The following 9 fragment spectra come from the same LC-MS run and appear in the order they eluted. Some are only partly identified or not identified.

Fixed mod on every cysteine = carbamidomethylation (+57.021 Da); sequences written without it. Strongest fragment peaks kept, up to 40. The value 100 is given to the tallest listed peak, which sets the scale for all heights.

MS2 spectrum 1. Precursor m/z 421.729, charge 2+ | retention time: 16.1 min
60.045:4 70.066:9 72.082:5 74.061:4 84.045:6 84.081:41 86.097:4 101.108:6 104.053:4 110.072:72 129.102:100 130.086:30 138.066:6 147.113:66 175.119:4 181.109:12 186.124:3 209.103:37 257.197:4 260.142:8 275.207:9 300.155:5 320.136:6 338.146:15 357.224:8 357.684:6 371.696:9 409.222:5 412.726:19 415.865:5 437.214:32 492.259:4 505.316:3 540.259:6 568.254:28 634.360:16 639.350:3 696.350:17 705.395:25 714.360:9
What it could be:
1. HAEVMKK - 90%
Intensity explained: 88%
Peak labels:
60.045 4 ?
70.066 9 ?
72.082 5 V immonium
74.061 4 ?
84.045 6 E-H2O immonium
84.081 41 K-NH3 immonium
86.097 4 ?
101.108 6 K immonium
104.053 4 M immonium
110.072 72 H immonium
129.102 100 y1-H2O
130.086 30 y1-NH3
138.066 6 ?
147.113 66 y1
175.119 4 ?
181.109 12 a2
186.124 3 ?
209.103 37 b2
257.197 4 y2-H2O
260.142 8 internal MK
275.207 9 y2
300.155 5 internal AEV
320.136 6 b3-H2O
338.146 15 b3
357.224 8 ?
357.684 6 ?
371.696 9 ?
409.222 5 a4
412.726 19 p-H2O^2
415.865 5 ?
437.214 32 b4
492.259 4 ?
505.316 3 y4
540.259 6 a5
568.254 28 b5
634.360 16 y5
639.350 3 ?
696.350 17 b6
705.395 25 y6
714.360 9 ?

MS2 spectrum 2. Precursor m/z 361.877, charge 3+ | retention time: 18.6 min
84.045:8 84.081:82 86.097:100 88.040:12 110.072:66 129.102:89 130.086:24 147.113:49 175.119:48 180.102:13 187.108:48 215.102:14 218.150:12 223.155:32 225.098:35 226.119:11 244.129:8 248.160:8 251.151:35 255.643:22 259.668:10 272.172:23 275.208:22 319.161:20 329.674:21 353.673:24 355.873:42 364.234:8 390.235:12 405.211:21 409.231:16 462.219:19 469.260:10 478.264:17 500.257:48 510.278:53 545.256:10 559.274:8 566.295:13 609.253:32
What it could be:
1. HILSDKDKK - 99%
Intensity explained: 60%
Peak labels:
84.045 8 ?
84.081 82 K-NH3 immonium
86.097 100 L/I immonium
88.040 12 D immonium
110.072 66 H immonium
129.102 89 y1-H2O
130.086 24 y1-NH3
147.113 49 y1
175.119 48 ?
180.102 13 ?
187.108 48 y3-NH3^2
215.102 14 ?
218.150 12 ?
223.155 32 a2
225.098 35 ?
226.119 11 ?
244.129 8 internal DK
248.160 8 ?
251.151 35 b2
255.643 22 ?
259.668 10 y4^2
272.172 23 ?
275.208 22 y2
319.161 20 ?
329.674 21 ?
353.673 24 ?
355.873 42 p-H2O^3
364.234 8 b3
390.235 12 y3
405.211 21 b7^2
409.231 16 ?
462.219 19 ?
469.260 10 b8^2
478.264 17 ?
500.257 48 ?
510.278 53 ?
545.256 10 ?
559.274 8 ?
566.295 13 b5
609.253 32 ?

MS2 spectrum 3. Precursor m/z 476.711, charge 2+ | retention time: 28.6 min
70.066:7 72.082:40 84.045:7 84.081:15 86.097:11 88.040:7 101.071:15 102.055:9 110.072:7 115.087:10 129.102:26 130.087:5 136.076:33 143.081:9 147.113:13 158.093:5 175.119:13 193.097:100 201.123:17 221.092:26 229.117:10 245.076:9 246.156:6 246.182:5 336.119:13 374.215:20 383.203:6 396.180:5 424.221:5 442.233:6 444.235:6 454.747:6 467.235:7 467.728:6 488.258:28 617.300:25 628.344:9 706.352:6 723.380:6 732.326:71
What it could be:
1. GYDENGAAR - 99%
Intensity explained: 62%
Peak labels:
70.066 7 ?
72.082 40 ?
84.045 7 E-H2O immonium
84.081 15 ?
86.097 11 ?
88.040 7 D immonium
101.071 15 ?
102.055 9 E immonium
110.072 7 ?
115.087 10 internal AA-CO
129.102 26 ?
130.087 5 ?
136.076 33 Y immonium
143.081 9 internal AA
147.113 13 ?
158.093 5 y1-NH3
175.119 13 y1
193.097 100 a2
201.123 17 ?
221.092 26 b2
229.117 10 ?
245.076 9 internal DE
246.156 6 y2
246.182 5 ?
336.119 13 b3
374.215 20 y4
383.203 6 ?
396.180 5 ?
424.221 5 ?
442.233 6 ?
444.235 6 ?
454.747 6 ?
467.235 7 ?
467.728 6 ?
488.258 28 y5
617.300 25 y6
628.344 9 ?
706.352 6 ?
723.380 6 ?
732.326 71 y7

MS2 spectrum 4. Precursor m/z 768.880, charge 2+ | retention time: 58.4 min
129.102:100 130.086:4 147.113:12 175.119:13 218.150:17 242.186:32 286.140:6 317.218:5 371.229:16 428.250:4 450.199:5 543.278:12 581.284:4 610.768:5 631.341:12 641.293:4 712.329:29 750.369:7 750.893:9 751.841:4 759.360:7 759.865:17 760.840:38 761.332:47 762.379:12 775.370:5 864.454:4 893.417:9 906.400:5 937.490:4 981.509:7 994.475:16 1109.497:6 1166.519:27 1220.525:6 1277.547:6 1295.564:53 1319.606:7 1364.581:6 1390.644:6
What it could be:
1. LKEGDTMMGQQ(+0.98)VAK - 60%
2. LKEGDTMMGQ(+0.98)QVAK - 40%
The site of the modification is ambiguous.
Peak labels for the first candidate:
129.102 100 y1-H2O
130.086 4 y1-NH3
147.113 12 y1
175.119 13 ?
218.150 17 y2
242.186 32 b2
286.140 6 ?
317.218 5 y3
371.229 16 b3
428.250 4 b4
450.199 5 ?
543.278 12 b5
581.284 4 ?
610.768 5 b11^2
631.341 12 y6
641.293 4 ?
712.329 29 y13^2
750.369 7 ?
750.893 9 ?
751.841 4 ?
759.360 7 ?
759.865 17 p-H2O^2
760.840 38 ?
761.332 47 ?
762.379 12 y7
775.370 5 b7
864.454 4 ?
893.417 9 y8
906.400 5 b8
937.490 4 ?
981.509 7 ?
994.475 16 y9
1109.497 6 y10
1166.519 27 y11
1220.525 6 b11
1277.547 6 y12-H2O
1295.564 53 y12
1319.606 7 b12
1364.581 6 ?
1390.644 6 b13

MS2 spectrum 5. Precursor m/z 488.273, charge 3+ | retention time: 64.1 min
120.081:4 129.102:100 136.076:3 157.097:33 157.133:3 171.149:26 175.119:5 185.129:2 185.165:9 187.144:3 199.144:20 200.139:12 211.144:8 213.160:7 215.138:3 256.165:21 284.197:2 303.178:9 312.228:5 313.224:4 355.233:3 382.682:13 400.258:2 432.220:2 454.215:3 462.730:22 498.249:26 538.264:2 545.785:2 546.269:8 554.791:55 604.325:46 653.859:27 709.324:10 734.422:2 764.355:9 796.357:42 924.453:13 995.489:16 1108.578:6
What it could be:
1. GVVVLAKSYNEQR - 99%
Intensity explained: 93%
Peak labels:
120.081 4 ?
129.102 100 a2
136.076 3 Y immonium
157.097 33 b2
157.133 3 internal LA-CO
171.149 26 internal VV-CO
175.119 5 y1
185.129 2 internal LA
185.165 9 internal VL-CO
187.144 3 ?
199.144 20 internal VV
200.139 12 internal AK
211.144 8 ?
213.160 7 internal VL
215.138 3 ?
256.165 21 b3
284.197 2 internal VLA
303.178 9 y2
312.228 5 internal VVL
313.224 4 internal LAK
355.233 3 b4
382.682 13 ?
400.258 2 internal LAKS
432.220 2 y3
454.215 3 y7-NH3^2
462.730 22 y7^2
498.249 26 y8^2
538.264 2 ?
545.785 2 y9-H2O^2
546.269 8 y4
554.791 55 y9^2
604.325 46 y10^2
653.859 27 y11^2
709.324 10 y5
734.422 2 ?
764.355 9 ?
796.357 42 y6
924.453 13 y7
995.489 16 y8
1108.578 6 y9

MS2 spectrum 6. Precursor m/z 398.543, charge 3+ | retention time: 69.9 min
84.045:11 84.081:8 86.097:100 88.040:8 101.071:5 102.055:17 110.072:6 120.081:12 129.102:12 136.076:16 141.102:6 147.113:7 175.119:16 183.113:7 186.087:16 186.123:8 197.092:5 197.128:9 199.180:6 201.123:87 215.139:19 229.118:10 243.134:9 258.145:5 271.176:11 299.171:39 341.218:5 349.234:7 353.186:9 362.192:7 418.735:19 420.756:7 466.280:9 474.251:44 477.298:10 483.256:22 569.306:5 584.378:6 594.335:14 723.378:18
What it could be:
1. DLELEQYKR - 99%
Intensity explained: 70%
Peak labels:
84.045 11 E-H2O immonium
84.081 8 K-NH3 immonium
86.097 100 L/I immonium
88.040 8 a1
101.071 5 Q immonium
102.055 17 E immonium
110.072 6 ?
120.081 12 ?
129.102 12 ?
136.076 16 Y immonium
141.102 6 ?
147.113 7 ?
175.119 16 y1
183.113 7 ?
186.087 16 ?
186.123 8 ?
197.092 5 ?
197.128 9 ?
199.180 6 ?
201.123 87 a2
215.139 19 internal LE-CO
229.118 10 b2
243.134 9 internal LE
258.145 5 ?
271.176 11 ?
299.171 39 ?
341.218 5 ?
349.234 7 ?
353.186 9 y5-H2O^2
362.192 7 y5^2
418.735 19 y6^2
420.756 7 ?
466.280 9 y3
474.251 44 y7-H2O^2
477.298 10 ?
483.256 22 y7^2
569.306 5 ?
584.378 6 ?
594.335 14 y4
723.378 18 y5

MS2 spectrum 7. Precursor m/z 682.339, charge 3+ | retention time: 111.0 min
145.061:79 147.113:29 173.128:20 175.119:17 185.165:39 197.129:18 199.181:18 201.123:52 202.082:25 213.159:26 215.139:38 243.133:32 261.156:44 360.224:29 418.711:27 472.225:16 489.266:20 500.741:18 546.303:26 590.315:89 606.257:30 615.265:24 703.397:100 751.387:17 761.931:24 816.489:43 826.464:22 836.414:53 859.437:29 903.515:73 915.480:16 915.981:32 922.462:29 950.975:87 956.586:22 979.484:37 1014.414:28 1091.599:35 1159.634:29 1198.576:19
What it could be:
1. SGGGGDIHQ(+0.98)GFQSLLTEVNK - 90%
2. SGGGGDIHQGFQ(+0.98)SLLTEVNK - 10%
The site of the modification is ambiguous.
Intensity explained: 63%
Peak labels for the first candidate:
145.061 79 b2
147.113 29 y1
173.128 20 internal SL-CO
175.119 17 ?
185.165 39 ?
197.129 18 internal LT-H2O
199.181 18 ?
201.123 52 internal SL
202.082 25 b3
213.159 26 ?
215.139 38 internal LT
243.133 32 ?
261.156 44 y2
360.224 29 y3
418.711 27 ?
472.225 16 ?
489.266 20 y4
500.741 18 ?
546.303 26 ?
590.315 89 y5
606.257 30 b13-H2O^2
615.265 24 b13^2
703.397 100 y6
751.387 17 y13^2
761.931 24 ?
816.489 43 y7
826.464 22 ?
836.414 53 ?
859.437 29 ?
903.515 73 y8
915.480 16 ?
915.981 32 ?
922.462 29 y17^2
950.975 87 y18^2
956.586 22 ?
979.484 37 y19^2
1014.414 28 ?
1091.599 35 ?
1159.634 29 ?
1198.576 19 ?

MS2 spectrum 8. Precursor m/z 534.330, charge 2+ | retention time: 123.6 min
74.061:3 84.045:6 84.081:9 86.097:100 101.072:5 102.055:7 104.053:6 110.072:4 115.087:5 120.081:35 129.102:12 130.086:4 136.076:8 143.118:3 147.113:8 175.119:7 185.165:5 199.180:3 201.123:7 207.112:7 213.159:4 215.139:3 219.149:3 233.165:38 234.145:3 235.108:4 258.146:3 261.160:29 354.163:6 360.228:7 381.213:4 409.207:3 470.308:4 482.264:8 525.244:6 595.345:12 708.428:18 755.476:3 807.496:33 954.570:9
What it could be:
1. IFVIITFSK - 99%
Intensity explained: 80%
Peak labels:
74.061 3 T immonium
84.045 6 ?
84.081 9 K-NH3 immonium
86.097 100 L/I immonium
101.072 5 ?
102.055 7 ?
104.053 6 ?
110.072 4 ?
115.087 5 ?
120.081 35 F immonium
129.102 12 y1-H2O
130.086 4 y1-NH3
136.076 8 ?
143.118 3 ?
147.113 8 y1
175.119 7 ?
185.165 5 internal VI-CO
199.180 3 ?
201.123 7 ?
207.112 7 internal FS-CO
213.159 4 internal VI
215.139 3 internal IT
219.149 3 ?
233.165 38 a2
234.145 3 y2
235.108 4 internal FS
258.146 3 ?
261.160 29 b2
354.163 6 ?
360.228 7 b3
381.213 4 y3
409.207 3 ?
470.308 4 ?
482.264 8 y4
525.244 6 ?
595.345 12 y5
708.428 18 y6
755.476 3 ?
807.496 33 y7
954.570 9 y8

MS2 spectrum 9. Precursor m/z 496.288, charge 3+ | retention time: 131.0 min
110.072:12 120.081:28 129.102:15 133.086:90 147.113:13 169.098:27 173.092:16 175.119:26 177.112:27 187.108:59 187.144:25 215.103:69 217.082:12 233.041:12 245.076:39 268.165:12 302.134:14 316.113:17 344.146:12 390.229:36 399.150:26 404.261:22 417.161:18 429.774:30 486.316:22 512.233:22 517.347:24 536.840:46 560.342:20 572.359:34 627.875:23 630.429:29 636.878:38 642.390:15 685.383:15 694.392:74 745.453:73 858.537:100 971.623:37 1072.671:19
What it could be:
1. VDEATIIDILTKR - 99%
Intensity explained: 70%
Peak labels:
110.072 12 ?
120.081 28 ?
129.102 15 ?
133.086 90 ?
147.113 13 ?
169.098 27 ?
173.092 16 internal AT
175.119 26 y1
177.112 27 ?
187.108 59 a2
187.144 25 ?
215.103 69 b2
217.082 12 internal DE-CO
233.041 12 ?
245.076 39 internal DE
268.165 12 ?
302.134 14 internal EAT
316.113 17 internal DEA
344.146 12 b3
390.229 36 ?
399.150 26 ?
404.261 22 y3
417.161 18 internal DEAT
429.774 30 y7^2
486.316 22 y8^2
512.233 22 ?
517.347 24 y4
536.840 46 y9^2
560.342 20 ?
572.359 34 y10^2
627.875 23 y11-H2O^2
630.429 29 y5
636.878 38 y11^2
642.390 15 ?
685.383 15 y12-H2O^2
694.392 74 y12^2
745.453 73 y6
858.537 100 y7
971.623 37 y8
1072.671 19 y9

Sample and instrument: The sample originates from Homo sapiens. Conditions of this sample: material: glioblastoma cell line cells. Fragmentation was done with HCD.